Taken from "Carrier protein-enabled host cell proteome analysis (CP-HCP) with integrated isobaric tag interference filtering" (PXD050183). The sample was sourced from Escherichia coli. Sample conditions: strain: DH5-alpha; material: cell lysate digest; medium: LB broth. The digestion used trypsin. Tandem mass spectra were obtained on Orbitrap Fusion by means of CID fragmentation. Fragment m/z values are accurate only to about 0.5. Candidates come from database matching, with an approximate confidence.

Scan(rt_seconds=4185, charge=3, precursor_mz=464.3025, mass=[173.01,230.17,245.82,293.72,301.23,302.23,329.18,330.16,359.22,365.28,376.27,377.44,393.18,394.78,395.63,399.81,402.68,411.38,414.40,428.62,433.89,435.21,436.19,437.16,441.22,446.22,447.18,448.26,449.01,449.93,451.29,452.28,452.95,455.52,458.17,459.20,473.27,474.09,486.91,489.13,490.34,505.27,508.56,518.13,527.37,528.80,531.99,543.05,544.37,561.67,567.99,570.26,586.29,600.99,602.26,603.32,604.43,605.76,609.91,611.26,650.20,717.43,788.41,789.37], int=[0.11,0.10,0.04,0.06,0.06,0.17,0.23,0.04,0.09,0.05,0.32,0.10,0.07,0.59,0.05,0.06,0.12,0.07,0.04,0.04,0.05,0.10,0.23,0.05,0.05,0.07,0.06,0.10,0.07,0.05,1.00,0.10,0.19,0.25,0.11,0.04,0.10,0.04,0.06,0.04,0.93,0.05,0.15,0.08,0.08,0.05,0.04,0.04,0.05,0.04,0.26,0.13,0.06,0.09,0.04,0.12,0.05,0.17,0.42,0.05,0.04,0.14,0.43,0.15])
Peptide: [TMT6plex]-NIIFAINK[TMT6plex]
Certainty: confident, 99%
Mods: a TMT 6/10/11-plex tag on the N-terminus and a TMT 6/10/11-plex tag on K8; Mass error: +7.7 ppm; Intensity explained: 53%
Identified fragments: 302.23 y3++, 359.22 b4++ or y1-NH3, 376.27 y1, 377.44 y1 M+1, 394.78 b5++, 411.38 y5++, 451.29 b6++, 473.27 y2-NH3, 474.09 y2-NH3 M+1, 490.34 y2, 508.56 b7++, 570.26 b3, 586.29 y3-NH3, 603.32 y3, 604.43 y3 M+1, 717.43 b4, 788.41 b5, 789.37 b5 M+1